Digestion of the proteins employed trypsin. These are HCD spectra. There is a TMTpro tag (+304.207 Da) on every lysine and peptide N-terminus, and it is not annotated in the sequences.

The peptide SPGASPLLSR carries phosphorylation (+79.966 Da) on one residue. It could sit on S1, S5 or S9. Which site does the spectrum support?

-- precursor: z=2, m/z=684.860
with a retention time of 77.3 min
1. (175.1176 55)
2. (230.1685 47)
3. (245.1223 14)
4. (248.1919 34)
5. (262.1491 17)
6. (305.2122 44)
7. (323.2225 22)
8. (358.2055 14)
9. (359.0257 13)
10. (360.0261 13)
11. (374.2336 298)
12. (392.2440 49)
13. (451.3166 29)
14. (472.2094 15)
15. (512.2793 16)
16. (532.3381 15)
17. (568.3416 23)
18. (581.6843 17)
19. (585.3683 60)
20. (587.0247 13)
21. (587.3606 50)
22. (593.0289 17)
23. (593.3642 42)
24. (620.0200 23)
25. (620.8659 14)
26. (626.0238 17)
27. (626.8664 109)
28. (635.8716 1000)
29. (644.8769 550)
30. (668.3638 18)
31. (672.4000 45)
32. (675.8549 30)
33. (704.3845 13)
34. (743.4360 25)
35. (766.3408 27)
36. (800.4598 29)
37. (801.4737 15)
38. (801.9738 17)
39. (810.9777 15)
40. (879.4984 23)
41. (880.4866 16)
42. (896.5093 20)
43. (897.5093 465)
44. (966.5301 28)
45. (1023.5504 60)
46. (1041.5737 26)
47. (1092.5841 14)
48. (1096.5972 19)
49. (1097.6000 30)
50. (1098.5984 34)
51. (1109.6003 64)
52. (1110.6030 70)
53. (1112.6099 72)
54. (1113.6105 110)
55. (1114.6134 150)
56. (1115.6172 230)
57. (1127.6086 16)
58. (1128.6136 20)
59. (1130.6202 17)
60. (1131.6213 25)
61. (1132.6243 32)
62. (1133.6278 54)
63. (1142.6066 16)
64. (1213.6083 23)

The answer is S1, corresponding to S(+79.97)PGASPLLSR. The assignment to S1 agrees with y6 at 672.4000, y8 at 800.4598 and y9 at 897.5093, while the assignment to S5 does not. The fragment evidence, y5 at 585.3683, y6 at 672.4000 and y9 at 897.5093, agrees with S1 but not with S9.

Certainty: 0.99
Fragment matches: y1 (175.1176) | y2-NH3 (245.1223) | y2 (262.1491) | tag ion (305.2122) | y3-NH3 (358.2055) | b1 (472.2094) | y5-NH3 (568.3416) | y5 (585.3683) | precursor-H3PO4++ (635.8716) | y6 (672.4000) | precursor-H2O++ (675.8549) | y7 (743.4360) | b5-H2O (766.3408) | y8 (800.4598) | y9-H2O (879.4984) | y9-NH3 (880.4866) | b7-H3PO4 (896.5093) | y9 (897.5093)